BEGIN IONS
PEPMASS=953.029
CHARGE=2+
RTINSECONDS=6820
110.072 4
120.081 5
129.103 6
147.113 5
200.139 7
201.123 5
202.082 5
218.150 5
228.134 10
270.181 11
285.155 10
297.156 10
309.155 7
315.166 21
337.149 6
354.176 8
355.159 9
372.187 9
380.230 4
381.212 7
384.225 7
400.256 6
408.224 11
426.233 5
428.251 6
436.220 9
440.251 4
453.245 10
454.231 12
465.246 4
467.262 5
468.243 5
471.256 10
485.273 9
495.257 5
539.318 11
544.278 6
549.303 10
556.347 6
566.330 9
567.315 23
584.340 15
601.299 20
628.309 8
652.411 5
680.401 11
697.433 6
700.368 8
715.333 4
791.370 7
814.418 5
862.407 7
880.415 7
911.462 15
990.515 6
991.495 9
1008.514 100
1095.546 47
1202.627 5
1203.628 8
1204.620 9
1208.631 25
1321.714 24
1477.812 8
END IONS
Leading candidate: LSNLGVIISPPNVGYYAK
Certainty: confident, 99%
Modified residues: none; Chemical formula: C89H141N21O25; Calculated monoisotopic mass: 1904.0407 Da; Matched intensity: 73%; Bonds covered: 15 of 17; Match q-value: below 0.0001; Protein match: 3-octaprenyl-4-hydroxybenzoate carboxy-lyase (ubiD, A0AAI8MMD2); Protein's organism: Helicobacter cinaedi; Observed mass: 1904.043 Da
Peaks accounted for: y(1) +K 147.113 | y(2) +A 218.150 | y(3) +Y 381.212 | y(4) +Y 544.278 | y(5) +G 601.299 | y(6) +V 700.368 | y(8) +PN 911.462 | y(9) +P 1008.514 | y(10) +S 1095.546 | y(11) +I 1208.631 | y(12) +I 1321.714 | y(14) +GV 1477.812 | b(2) +LS 201.123 | b(3) +N 315.166 | b(4) +L 428.251 | b(5) +G 485.273 | b(6) +V 584.340 | y(1)-18 129.103 | y(2)-18 200.139 | y(9)-17 991.495 | b(3)-18 297.156 | b(5)-18 467.262 | b(5)-17 468.243 | b(6)-18 566.330 | b(6)-17 567.315 | b(7)-17 680.401 | a(4) 400.256 | a(6) 556.347 | internal-SN 202.082 | internal-NL 228.134 | internal-LGV 270.181 | internal-NLG 285.155 | internal-PPN 309.155 | internal-SNLG 372.187 | internal-NLGV 384.225 | internal-PPNV 408.224 | internal-PPNVG 465.246 | internal-PPNVGY 628.309

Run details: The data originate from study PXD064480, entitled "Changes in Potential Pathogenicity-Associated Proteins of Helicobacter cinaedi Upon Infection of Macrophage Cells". The sample was sourced from Helicobacter cinaedi CCUG 18818 = ATCC BAA-847. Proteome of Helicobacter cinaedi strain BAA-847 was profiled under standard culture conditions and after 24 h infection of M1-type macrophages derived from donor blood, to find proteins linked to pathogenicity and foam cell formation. Digestion was done with trypsin. Mass spectrometer used: Q Exactive HF.